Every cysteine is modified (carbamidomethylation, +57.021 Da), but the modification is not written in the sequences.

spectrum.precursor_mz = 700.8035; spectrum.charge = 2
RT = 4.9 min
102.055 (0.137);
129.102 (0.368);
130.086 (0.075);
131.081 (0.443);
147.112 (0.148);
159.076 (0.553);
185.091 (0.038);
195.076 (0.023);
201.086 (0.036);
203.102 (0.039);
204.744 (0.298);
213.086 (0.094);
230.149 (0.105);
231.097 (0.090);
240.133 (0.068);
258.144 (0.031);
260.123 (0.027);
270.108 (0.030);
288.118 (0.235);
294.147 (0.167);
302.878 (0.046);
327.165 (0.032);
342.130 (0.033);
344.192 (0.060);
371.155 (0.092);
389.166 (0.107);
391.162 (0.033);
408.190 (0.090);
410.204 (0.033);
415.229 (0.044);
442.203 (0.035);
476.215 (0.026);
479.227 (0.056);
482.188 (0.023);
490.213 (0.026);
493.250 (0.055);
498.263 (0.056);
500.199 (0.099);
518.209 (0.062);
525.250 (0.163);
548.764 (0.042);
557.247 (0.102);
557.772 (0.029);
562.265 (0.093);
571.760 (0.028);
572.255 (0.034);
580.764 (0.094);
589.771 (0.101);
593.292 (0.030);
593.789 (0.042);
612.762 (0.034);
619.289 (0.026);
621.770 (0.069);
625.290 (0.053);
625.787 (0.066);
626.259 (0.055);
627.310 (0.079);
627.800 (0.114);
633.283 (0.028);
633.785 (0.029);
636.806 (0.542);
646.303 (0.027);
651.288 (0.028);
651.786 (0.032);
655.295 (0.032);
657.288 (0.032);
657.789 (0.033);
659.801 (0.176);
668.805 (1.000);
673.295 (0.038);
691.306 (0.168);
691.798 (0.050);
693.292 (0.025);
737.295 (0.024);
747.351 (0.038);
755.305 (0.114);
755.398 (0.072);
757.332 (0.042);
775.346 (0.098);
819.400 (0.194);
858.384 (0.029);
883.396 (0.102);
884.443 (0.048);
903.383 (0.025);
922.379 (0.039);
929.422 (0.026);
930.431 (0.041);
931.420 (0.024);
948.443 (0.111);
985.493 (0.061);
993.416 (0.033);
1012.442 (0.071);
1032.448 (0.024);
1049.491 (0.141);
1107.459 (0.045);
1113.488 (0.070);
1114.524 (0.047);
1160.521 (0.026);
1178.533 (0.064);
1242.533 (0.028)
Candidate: SAETEKEM(+15.99)ANM(+15.99)K
Assignment confidence: secure, 99%
Calculated monoisotopic mass: 1399.5959 Da | Mass error: -2.5 ppm | Intensity explained: 70% | Bond coverage: 11 of 11 | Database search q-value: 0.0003 | Neutral mass: 1399.592 Da
Peak annotations:
mz,ion
102.06,imm E
129.10,y1-H2O
130.09,y1-NH3
131.08,a2
147.11,y1
159.08,b2
230.15,y2-CH4SO
260.12,a3
270.11,b3-H2O
288.12,b3
294.15,y2
344.19,y3-CH4SO
371.16,b4-H2O
389.17,b4
391.16,y3-NH3
408.19,y3
410.20,y7-CH4SO 2+
415.23,y4-CH4SO
442.20,y7 2+
476.22,int KEM(+15.99)A
479.23,y4
490.21,a5
500.20,b5-H2O
518.21,b5
525.25,y9-CH4SO 2+
557.25,y9 2+
562.27,y5-CH4SO
589.77,y10-CH4SO 2+
612.76,y10-H2O 2+
621.77,y10 2+
625.29,y11-CH4SO 2+
625.79,y11-CH4SO 2+ iso1
626.26,y5
646.30,b6
657.29,y11 2+
657.79,y11 2+ iso1
668.81,prec-CH4SO 2+
691.31,y6-CH4SO
691.80,prec-H2O 2+
737.30,y6-H2O
747.35,a7
755.31,y6
757.33,b7-H2O
775.35,b7
819.40,y7-CH4SO
858.38,b8-CH4SO
883.40,y7
922.38,b8
929.42,b9-CH4SO
948.44,y8-CH4SO
993.42,b9
1012.44,y8
1049.49,y9-CH4SO
1107.46,b10
1113.49,y9
1178.53,y10-CH4SO
1242.53,y10

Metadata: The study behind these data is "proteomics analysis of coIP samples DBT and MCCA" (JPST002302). organism=Mus musculus. Conditions of this sample: treatment: anti-MCCA antibody pull-down. The proteins had been digested by trypsin. Run on Q Exactive, fragmented with HCD.